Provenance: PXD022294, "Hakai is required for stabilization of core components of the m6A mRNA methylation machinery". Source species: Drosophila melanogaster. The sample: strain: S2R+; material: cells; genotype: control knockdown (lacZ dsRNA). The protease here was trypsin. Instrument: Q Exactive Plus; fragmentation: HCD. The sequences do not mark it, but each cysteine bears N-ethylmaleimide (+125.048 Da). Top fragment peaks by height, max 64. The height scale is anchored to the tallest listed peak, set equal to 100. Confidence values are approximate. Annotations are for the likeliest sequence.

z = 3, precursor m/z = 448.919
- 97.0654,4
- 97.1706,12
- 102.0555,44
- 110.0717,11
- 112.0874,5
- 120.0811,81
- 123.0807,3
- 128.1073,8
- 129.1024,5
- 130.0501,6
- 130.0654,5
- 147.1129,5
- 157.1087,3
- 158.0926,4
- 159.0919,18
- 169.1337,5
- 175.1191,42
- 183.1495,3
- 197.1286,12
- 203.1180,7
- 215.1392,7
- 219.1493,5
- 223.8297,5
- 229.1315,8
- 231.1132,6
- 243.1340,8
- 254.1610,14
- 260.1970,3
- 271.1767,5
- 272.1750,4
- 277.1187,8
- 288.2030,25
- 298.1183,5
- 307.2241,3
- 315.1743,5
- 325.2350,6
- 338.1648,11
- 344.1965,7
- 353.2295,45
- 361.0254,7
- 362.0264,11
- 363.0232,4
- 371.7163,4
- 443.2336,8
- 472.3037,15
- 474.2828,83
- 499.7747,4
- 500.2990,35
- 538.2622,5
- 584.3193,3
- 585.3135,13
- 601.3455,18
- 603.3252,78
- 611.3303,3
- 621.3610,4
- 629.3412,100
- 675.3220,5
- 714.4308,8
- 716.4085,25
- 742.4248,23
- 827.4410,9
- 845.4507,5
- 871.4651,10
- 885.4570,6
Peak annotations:
ion	m/z
y1	175.1191
y2	288.2030
y3	474.2828
y4	603.3252
y5	716.4085
y6	845.4507
b2	254.1610
b3	353.2295
b4	500.2990
b5	629.3412
b5^2	315.1743
b6	742.4248
b6^2	371.7163
b7	871.4651
y1-H2O	157.1087
y1-NH3	158.0926
y2-NH3	271.1767
y3-NH3^2	229.1315
y4-H2O	585.3135
y6-H2O	827.4410
b5-H2O	611.3303
a3	325.2350
a4	472.3037
a5	601.3455
a6	714.4308
int. PV-CO	169.1337
int. PV	197.1286
int. EL-CO	215.1392
int. EL	243.1340
int. FE	277.1187
int. PVF	344.1965
imm E	102.0555
imm R-NH3	112.0874
imm F	120.0811
imm W	159.0919
Candidate sequences:
1. RPVFELEWLR (99%)
Theoretical neutral mass: 1343.7350 Da
Intensity explained: 82%
Observed mass: 1343.735 Da
Order not shown by the fragments: R1-P2